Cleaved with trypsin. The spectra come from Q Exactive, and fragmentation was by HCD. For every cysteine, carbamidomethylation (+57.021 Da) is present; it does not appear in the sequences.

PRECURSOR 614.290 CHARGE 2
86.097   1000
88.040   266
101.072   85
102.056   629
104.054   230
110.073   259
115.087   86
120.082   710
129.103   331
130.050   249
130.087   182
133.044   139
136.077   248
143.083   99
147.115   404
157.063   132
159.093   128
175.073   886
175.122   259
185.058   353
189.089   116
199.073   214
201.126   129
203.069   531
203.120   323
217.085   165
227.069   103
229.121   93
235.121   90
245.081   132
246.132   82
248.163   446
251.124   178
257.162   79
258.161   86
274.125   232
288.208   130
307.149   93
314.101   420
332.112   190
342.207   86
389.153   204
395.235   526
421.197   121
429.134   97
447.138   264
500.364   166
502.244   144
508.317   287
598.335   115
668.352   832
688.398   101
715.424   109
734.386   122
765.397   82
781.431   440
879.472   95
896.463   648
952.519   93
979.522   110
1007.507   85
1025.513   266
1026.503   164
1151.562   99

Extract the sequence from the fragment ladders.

Precursor: m/z 614.290; charge: 2+; neutral mass: 1226.565 Da.

We read the y series from the C-terminus, starting from water plus a proton (19.018):
y1 147.115: +128.097 = K
y2 248.163: +101.048 = T
y3 395.235: +147.072 = F
y4 508.317: +113.082 = L/I
y5 668.352: +160.035 = C(+57.02)
y6 781.431: +113.079 = L/I
y7 896.463: +115.032 = D
y8 1025.513: +129.050 = E
Between the last y ion and the whole peptide (MH+): 202.06 = a gap that fits A + M, or D + S (order open)

With a proton (1.007) as the starting point, the b ladder from the N-terminus reads:
b2 203.069: +202.062 = a gap that fits A + M, or D + S (order open)
b3 332.112: +129.043 = E
b4 447.138: +115.026 = D

Result: <202.062>EDLCLFTK, incomplete where a mass is shown. L stands for leucine or isoleucine, which have the same mass.

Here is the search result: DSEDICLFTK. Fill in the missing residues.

202.062 = DS (calculated 202.059)
The whole peptide comes to 1226.549 Da, against 1226.565 measured.

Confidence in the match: 99%
Explained peaks:
ion	m/z
imm. L/I	86.097
a1	88.040
imm. E	102.056
imm. F	120.082
y1-H2O	129.103
y1-NH3	130.087
imm. C(cam)	133.044
y1	147.115
a2	175.073
b2-H2O	185.058
int(SE-CO)	189.089
int(SE-H2O)	199.073
int(DI-CO)	201.126
b2	203.069
int(SE)	217.085
int(ED-H2O)	227.069
int(DI)	229.121
int(ED)	245.081
int(IC-CO)	246.132
y2	248.163
int(IC)	274.125
b3-H2O	314.101
b3	332.112
int(DIC)	389.153
y3	395.235
int(CLF)	421.197
b4-H2O	429.134
b4	447.138
y4	508.317
y5	668.352
y6	781.431
y7	896.463
y8-H2O	1007.507
y8	1025.513